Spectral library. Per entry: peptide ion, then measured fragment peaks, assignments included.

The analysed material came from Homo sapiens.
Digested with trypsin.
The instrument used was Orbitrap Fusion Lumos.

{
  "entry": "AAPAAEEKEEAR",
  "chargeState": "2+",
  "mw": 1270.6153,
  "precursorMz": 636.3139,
  "mz": [565.278, 961.458, 1032.495, 890.418, 240.134, 1129.547, 169.097, 761.378, 246.156, 481.233, 632.335, 129.101, 141.102, 516.751, 840.477, 175.118, 600.796, 115.086, 369.175, 884.396, 225.097, 143.081, 147.112, 504.241, 627.826, 311.171, 587.817, 341.181, 556.769, 755.873, 944.436, 1112.502, 901.426, 382.205, 593.386, 375.197, 973.452, 844.422, 186.123, 620.314, 219.150, 330.128, 342.780, 201.123, 205.972, 259.093, 196.572, 119.174, 221.965, 136.076, 170.093],
  "intensity": [100.0, 26.2, 16.2, 15.4, 13.9, 13.4, 12.5, 12.5, 12.3, 10.3, 9.2, 9.0, 8.8, 8.5, 6.9, 5.9, 5.5, 5.3, 5.0, 4.8, 4.0, 3.9, 3.6, 3.6, 3.5, 3.1, 3.0, 2.9, 2.8, 2.7, 2.5, 2.5, 2.4, 2.4, 2.4, 2.3, 2.3, 2.1, 2.0, 2.0, 1.9, 1.9, 1.8, 1.8, 1.8, 1.7, 1.6, 1.5, 1.4, 1.4, 1.4],
  "ion": ["y10^2", "y8", "y9", "y7", "b3", "y10", "AP internal", "y6", "y2", "y8^2", "y5", "", "AP-28 internal", "y9^2", "", "y1", "y11^2", "a2", "PAAE internal", "", "", "b2", "", "y4", "", "b4", "", "", "y10-17^2", "", "y8-17", "", "", "b5", "", "y3", "", "", "", "", "", "AEE internal", "", "", "", "EE internal", "", "", "", "", ""]
}
Assignment confidence: 0.99